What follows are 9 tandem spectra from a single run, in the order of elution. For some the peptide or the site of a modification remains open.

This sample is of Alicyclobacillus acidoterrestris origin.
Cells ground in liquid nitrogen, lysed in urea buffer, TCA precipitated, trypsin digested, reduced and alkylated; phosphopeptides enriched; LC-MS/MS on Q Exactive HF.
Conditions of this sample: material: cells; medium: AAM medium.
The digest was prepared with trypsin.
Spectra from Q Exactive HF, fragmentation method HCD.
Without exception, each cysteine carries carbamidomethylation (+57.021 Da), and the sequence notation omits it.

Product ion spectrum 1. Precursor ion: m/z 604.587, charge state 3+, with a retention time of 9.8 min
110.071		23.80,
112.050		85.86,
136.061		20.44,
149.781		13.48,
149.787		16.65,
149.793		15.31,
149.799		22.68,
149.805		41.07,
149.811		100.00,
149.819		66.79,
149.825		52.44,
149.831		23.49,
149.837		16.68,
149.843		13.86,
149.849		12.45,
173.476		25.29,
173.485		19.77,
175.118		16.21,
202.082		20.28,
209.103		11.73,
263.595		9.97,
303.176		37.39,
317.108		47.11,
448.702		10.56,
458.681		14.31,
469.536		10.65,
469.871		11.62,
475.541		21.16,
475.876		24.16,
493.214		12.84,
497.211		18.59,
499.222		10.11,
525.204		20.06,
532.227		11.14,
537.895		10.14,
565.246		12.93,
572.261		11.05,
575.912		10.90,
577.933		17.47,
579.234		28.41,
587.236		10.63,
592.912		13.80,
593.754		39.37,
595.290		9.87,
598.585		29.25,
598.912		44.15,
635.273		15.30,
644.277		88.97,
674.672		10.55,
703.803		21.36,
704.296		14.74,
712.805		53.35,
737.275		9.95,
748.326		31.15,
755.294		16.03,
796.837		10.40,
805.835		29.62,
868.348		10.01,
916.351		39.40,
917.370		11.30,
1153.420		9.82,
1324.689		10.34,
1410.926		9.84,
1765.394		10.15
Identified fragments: 644.277 (y(11)^2+), 712.805 (y(12)^2+), 317.108 (b(3)), 598.912 (p-17^3+), 916.351 (y(7)), 593.754 (y(10)^2+), 303.176 (y(2)), 748.326 (y(13)^2+), 805.835 (y(14)^2+), 598.585 (p-18^3+), 110.071 (immonium H), 703.803 (y(12)-18^2+), 202.082 (b(2)), 525.204 (b(5)), 497.211 (a(5)), 175.118 (y(1)), 755.294 (b(14)^2+), 635.273 (y(11)-18^2+), 704.296 (y(12)-17^2+), 458.681 (y(7)^2+), 565.246 (y(9)^2+), 209.103 (int(AH)), 532.227 (b(11)-17^2+), 448.702 (b(9)^2+), 796.837 (y(14)-18^2+), 499.222 (y(13)^3+)
Rank 1: SNDAHTGGRPSY[Phospho]GEQR
Confidence: 99%
Next best: nothing close
Matched intensity: 45% | Measured neutral mass: 1810.739 Da

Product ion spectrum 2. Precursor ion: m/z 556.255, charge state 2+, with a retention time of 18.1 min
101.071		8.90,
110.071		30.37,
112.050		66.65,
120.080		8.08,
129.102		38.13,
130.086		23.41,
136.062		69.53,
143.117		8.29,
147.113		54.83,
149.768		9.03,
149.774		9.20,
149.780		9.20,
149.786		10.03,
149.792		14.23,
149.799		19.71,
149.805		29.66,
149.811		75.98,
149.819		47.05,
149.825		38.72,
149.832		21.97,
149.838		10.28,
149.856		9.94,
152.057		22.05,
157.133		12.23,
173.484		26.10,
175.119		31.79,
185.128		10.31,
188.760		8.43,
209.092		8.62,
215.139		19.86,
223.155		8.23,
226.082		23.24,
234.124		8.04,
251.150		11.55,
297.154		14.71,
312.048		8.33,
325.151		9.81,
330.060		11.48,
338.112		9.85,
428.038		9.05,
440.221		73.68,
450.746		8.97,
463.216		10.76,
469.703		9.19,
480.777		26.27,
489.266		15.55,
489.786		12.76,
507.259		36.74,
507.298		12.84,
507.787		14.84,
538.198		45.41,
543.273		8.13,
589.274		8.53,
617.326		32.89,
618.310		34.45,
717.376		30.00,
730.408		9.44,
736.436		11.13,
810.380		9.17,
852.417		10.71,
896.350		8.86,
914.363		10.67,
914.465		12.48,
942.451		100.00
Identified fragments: 147.113 (y(1)), 129.102 (y(1)-18), 507.259 (p-98^2+), 618.310 (y(5)), 717.376 (y(6)), 130.086 (y(1)-17), 489.266 (y(4)), 297.154 (b(3)-98), 914.465 (y(8)-98), 101.071 (immonium Q)
Rank 1: VS[Phospho]QVEENVK
Confidence: 95%
Next best: nothing close
Matched intensity: 19% | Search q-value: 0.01 | Measured neutral mass: 1110.495 Da

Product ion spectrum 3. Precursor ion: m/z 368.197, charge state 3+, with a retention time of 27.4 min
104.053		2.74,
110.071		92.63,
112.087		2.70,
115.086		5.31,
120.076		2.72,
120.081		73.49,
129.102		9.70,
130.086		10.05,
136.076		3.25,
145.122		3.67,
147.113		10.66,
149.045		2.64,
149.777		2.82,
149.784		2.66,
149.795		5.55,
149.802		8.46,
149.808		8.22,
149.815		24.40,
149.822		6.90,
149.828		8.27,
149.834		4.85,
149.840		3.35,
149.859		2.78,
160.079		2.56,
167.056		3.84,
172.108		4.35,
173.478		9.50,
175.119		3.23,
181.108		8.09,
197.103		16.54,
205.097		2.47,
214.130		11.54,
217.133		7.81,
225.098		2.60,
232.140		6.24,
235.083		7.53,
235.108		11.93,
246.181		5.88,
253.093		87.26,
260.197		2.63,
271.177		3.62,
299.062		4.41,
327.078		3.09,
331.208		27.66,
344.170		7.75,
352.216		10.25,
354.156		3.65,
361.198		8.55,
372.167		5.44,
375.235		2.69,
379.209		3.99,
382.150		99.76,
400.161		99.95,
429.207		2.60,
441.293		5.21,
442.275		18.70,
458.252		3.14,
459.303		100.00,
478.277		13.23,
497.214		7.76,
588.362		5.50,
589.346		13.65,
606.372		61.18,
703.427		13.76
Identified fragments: 459.303 (y(4)), 400.161 (b(3)), 382.150 (b(3)-18), 110.071 (immonium H), 253.093 (b(2)), 120.081 (immonium F), 606.372 (y(5)), 442.275 (y(4)-17), 703.427 (y(6)), 589.346 (y(5)-17), 214.130 (int(GR)), 147.113 (y(1)), 352.216 (y(6)^2+), 130.086 (y(1)-17), 129.102 (y(1)-18), 361.198 (int(FGR)), 497.214 (b(4)), 235.083 (b(2)-18), 246.181 (y(2)), 372.167 (a(3)), 441.293 (y(4)-18), 458.252 (int(PFGR)), 112.087 (immonium R-17), 429.207 (b(7)^2+), 225.098 (a(2)), 205.097 (int(FG))
Rank 1: HDFPFGRVK
Confidence: 99%
Next best: nothing close
Matched intensity: 75% | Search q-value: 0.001 | Measured neutral mass: 1101.569 Da

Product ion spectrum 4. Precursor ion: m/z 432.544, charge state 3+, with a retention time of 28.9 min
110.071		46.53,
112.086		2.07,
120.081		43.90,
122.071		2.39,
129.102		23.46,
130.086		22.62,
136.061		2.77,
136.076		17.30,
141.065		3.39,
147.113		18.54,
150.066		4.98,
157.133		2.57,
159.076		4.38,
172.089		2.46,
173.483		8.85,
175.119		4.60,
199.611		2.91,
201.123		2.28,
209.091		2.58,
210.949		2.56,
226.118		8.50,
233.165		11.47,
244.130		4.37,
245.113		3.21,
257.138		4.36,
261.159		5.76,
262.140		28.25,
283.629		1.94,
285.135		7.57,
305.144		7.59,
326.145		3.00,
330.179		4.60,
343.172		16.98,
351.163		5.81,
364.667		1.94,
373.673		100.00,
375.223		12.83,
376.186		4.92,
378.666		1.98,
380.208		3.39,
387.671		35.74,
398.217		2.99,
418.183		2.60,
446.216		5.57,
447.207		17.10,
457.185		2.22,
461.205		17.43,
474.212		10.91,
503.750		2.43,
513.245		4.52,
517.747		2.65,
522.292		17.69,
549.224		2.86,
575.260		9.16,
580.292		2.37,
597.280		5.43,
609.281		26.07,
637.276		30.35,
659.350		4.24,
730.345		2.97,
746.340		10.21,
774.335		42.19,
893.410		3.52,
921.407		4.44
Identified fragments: 110.071 (immonium H), 120.081 (immonium F), 774.335 (b(6)), 387.671 (b(6)^2+), 637.276 (b(5)), 262.140 (y(2)), 609.281 (a(5)), 129.102 (y(1)-18), 130.086 (y(1)-17), 147.113 (y(1)), 522.292 (y(4)), 461.205 (b(7)^2+), 136.076 (immonium Y), 343.172 (b(3)), 375.223 (y(3)), 233.165 (int(FL-28)), 474.212 (b(4)), 746.340 (a(6)), 575.260 (b(9)^2+), 285.135 (int(HF)), 261.159 (int(FL)), 446.216 (a(4)), 376.186 (int(FLD)), 330.179 (y(5)^2+), 513.245 (int(HFLD)), 921.407 (b(7)), 159.076 (a(2)), 244.130 (y(2)-18), 257.138 (int(HF-28)), 659.350 (y(5)), 893.410 (a(7)), 245.113 (y(2)-17), 326.145 (b(3)-17), 398.217 (int(HFL)), 517.747 (b(8)^2+), 172.089 (b(3)^2+), 457.185 (b(4)-17), 112.086 (immonium R-17), 378.666 (b(6)-18^2+)
Rank 1: GERMYHFLDK
Confidence: 99%
Next best: nothing close
Matched intensity: 72% | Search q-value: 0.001 | Measured neutral mass: 1294.610 Da

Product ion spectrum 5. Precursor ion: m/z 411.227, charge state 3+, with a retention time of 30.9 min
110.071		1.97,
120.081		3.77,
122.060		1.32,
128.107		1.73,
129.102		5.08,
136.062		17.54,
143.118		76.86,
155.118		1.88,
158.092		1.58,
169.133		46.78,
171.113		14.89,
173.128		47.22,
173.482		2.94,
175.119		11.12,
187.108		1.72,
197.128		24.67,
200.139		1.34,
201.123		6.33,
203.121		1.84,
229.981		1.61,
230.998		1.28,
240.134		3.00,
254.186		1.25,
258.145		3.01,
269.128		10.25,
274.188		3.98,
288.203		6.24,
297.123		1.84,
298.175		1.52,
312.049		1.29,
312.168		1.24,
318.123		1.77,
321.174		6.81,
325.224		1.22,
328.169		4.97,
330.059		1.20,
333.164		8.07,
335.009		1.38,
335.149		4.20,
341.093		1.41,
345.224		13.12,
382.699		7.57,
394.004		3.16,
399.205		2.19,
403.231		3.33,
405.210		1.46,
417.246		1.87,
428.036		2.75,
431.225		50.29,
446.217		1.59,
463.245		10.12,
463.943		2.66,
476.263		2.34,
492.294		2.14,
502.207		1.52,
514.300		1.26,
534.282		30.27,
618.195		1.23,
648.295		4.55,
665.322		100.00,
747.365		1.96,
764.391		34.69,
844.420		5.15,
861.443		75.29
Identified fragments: 665.322 (y(5)), 143.118 (a(2)), 861.443 (y(7)), 431.225 (y(7)^2+), 173.128 (int(SI-28)), 169.133 (int(PV-28)), 764.391 (y(6)), 534.282 (y(4)), 197.128 (int(PV)), 171.113 (b(2)), 175.119 (y(1)), 463.245 (y(3)), 333.164 (y(5)^2+), 382.699 (y(6)^2+), 201.123 (int(SI)), 844.420 (y(7)-17), 328.169 (int(PVM)), 648.295 (y(5)-17), 335.149 (y(2)), 258.145 (b(3)), 240.134 (b(3)-18), 399.205 (int(PVMA)), 747.365 (y(6)-17), 318.123 (y(2)-17), 187.108 (int(VS)), 446.217 (y(3)-17), 158.092 (y(1)-17), 298.175 (int(SIP)), 200.139 (int(AK))
Rank 1: AVSIPVMAKCR
Confidence: 99%
Next best: nothing close
Matched intensity: 83% | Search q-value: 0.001 | Measured neutral mass: 1230.659 Da

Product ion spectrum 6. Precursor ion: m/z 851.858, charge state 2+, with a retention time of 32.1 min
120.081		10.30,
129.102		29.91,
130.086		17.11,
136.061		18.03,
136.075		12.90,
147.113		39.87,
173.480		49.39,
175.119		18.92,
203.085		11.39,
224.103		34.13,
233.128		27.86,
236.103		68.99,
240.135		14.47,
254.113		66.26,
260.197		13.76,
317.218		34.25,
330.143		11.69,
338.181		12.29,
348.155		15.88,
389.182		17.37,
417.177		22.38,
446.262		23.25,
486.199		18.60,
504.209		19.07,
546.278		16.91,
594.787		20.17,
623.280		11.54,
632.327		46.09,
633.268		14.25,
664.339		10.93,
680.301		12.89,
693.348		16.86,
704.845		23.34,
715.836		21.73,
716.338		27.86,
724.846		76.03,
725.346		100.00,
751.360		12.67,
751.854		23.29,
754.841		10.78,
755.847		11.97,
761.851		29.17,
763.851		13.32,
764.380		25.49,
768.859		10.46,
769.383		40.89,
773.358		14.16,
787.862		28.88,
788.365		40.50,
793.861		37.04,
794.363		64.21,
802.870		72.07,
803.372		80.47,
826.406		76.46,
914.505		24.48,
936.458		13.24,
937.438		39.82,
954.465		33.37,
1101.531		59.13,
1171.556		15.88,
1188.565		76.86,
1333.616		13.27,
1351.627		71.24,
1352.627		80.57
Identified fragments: 725.346 (y(13)^2+ iso1), 1352.627 (y(12) iso1), 803.372 (p-98^2+ iso1), 1188.565 (y(11)), 826.406 (y(8)), 724.846 (y(13)^2+), 802.870 (p-98^2+), 1351.627 (y(12)), 254.113 (b(3)-98), 1101.531 (y(10)), 632.327 (y(6)), 769.383 (y(7)), 147.113 (y(1)), 937.438 (y(9)-17), 317.218 (y(3)), 954.465 (y(9)), 129.102 (y(1)-18), 716.338 (y(13)-18^2+ iso1), 446.262 (y(4)), 417.177 (b(4)-98), 715.836 (y(13)-18^2+), 594.787 (y(11)^2+), 504.209 (b(5)-98), 130.086 (y(1)-17), 348.155 (int(PYS)), 260.197 (y(2)), 1333.616 (y(12)-18), 936.458 (y(9)-18), 136.075 (immonium Y), 680.301 (int(PYSFQG)), 330.143 (int(PYS-18)), 623.280 (int(PYSFQ)), 120.081 (immonium F)
Rank 1: SS[Phospho]PYSFQGHGEEGLK
Confidence: 95%
Next best: nothing close
Matched intensity: 64% | Measured neutral mass: 1701.701 Da

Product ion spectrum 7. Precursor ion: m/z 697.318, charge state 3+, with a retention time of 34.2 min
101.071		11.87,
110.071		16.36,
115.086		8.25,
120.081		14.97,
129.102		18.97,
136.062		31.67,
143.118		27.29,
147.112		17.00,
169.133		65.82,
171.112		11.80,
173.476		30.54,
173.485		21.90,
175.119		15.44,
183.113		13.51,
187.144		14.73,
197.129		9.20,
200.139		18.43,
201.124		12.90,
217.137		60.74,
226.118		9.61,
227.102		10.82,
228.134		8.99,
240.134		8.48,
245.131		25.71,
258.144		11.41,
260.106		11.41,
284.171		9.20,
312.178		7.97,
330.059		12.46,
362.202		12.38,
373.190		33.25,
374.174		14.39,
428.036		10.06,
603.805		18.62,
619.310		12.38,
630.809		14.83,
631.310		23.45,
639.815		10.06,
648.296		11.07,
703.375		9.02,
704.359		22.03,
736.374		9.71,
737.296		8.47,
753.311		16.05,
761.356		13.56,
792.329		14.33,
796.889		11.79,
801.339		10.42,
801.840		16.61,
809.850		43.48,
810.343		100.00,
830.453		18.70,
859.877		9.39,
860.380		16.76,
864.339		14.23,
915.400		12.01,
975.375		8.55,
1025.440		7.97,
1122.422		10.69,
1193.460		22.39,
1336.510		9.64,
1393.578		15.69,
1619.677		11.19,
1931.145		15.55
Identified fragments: 217.137 (a(2)), 809.850 (y(13)^2+), 373.190 (b(3)), 245.131 (b(2)), 1193.460 (y(9)), 129.102 (y(1)-18), 147.112 (y(1)), 801.840 (y(13)-17^2+ iso1), 110.071 (immonium H), 1393.578 (y(11)), 864.339 (y(6)), 101.071 (immonium Q), 1122.422 (y(8)), 801.339 (y(13)-17^2+), 284.171 (y(2)), 975.375 (y(7)-18)
Rank 1: LMQVPQSLAEEHY[Phospho]AEHK
Confidence: 99%
Next best: nothing close
Matched intensity: 29% | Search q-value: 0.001 | Measured neutral mass: 2088.932 Da

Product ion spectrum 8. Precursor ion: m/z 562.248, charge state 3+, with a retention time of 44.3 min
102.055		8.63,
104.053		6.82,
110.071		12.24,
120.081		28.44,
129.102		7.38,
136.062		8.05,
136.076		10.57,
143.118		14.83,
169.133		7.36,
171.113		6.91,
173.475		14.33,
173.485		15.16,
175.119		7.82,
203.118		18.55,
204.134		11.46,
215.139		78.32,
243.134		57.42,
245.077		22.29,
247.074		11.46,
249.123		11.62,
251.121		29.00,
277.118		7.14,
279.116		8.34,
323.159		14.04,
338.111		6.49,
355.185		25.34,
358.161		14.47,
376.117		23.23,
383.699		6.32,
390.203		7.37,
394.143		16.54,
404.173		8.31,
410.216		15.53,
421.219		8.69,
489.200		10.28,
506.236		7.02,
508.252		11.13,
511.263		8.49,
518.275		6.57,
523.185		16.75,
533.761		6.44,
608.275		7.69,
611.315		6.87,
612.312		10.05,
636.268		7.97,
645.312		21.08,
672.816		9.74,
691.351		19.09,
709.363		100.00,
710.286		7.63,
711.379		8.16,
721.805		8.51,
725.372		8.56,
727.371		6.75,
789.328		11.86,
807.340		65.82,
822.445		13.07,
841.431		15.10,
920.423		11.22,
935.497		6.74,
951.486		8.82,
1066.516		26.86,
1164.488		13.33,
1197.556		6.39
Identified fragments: 709.363 (y(7)-98), 215.139 (a(2)), 807.340 (y(7)), 243.134 (b(2)), 251.121 (int(FM-28)), 120.081 (immonium F), 1066.516 (y(10)-98), 355.185 (y(7)-98^2+), 376.117 (int(MDE)), 245.077 (int(DE)), 523.185 (int(EFMD)), 394.143 (int(FMD)), 410.216 (y(4)-98), 358.161 (int(DEL)), 1164.488 (y(10)), 822.445 (y(8)-98), 110.071 (immonium H), 789.328 (y(7)-18), 249.123 (int(EF-28)), 247.074 (int(MD)), 204.134 (y(2)), 920.423 (y(8)), 489.200 (int(MDEL)), 612.312 (y(6)-98), 672.816 (y(12)-98^2+), 951.486 (y(9)-98), 102.055 (immonium E), 721.805 (y(12)^2+), 511.263 (y(5)-98), 279.116 (int(FM)), 404.173 (y(7)^2+), 636.268 (b(5)), 608.275 (a(5)), 710.286 (y(6)), 129.102 (y(1)-18), 390.203 (b(3)), 277.118 (int(EF)), 104.053 (immonium M), 533.761 (y(10)-98^2+), 1197.556 (y(11)-98)
Rank 1: LEFMDELPTTHS[Phospho]GK
Confidence: 95%
Next best: nothing close
Matched intensity: 75% | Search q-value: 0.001 | Measured neutral mass: 1683.722 Da

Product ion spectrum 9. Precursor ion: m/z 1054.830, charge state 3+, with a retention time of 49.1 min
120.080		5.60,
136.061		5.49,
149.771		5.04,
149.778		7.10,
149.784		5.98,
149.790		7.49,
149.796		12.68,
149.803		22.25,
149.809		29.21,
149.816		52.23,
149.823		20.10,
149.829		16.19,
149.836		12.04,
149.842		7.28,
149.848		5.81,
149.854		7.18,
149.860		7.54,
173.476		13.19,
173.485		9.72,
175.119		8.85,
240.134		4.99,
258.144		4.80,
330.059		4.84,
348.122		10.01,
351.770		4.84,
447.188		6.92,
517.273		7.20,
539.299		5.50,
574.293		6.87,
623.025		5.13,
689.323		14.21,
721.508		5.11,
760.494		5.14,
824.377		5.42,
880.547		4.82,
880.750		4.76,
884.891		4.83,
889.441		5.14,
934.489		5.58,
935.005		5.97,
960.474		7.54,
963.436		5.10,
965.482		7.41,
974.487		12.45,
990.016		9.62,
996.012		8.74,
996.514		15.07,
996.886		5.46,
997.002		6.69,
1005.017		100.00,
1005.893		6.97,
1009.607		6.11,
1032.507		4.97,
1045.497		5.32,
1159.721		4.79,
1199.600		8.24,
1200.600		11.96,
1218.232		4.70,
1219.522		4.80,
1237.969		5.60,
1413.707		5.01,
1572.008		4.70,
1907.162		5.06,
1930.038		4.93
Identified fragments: -
Rank 1: not identified
Measured neutral mass: 3161.468 Da